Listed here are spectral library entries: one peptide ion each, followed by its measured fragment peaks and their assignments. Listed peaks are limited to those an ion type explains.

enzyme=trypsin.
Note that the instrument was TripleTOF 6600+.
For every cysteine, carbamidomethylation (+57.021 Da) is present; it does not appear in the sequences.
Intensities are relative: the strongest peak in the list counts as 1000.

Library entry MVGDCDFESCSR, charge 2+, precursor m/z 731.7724
120.084   22 [imm F]
203.121   478 [a2]
231.117   152 [b2]
288.141   76 [b3]
403.162   76 [b4]
509.214   228 [y4]
530.701   76 [y8^2+]
616.716   76 [y10^2+]
638.255   255 [y5]
666.255   127 [y11^2+]
723.274   51 [precursor-NH3^2+]
785.327   228 [y6]
900.343   256 [y7]
1041.354   51 [b9]
1060.370   203 [y8]
1214.419   25 [y10-H2O]
1232.429   1000 [y10]
1288.406   22 [b11]
1331.496   76 [y11]
1462.539   566 [precursor]
Estimated probability: 0.99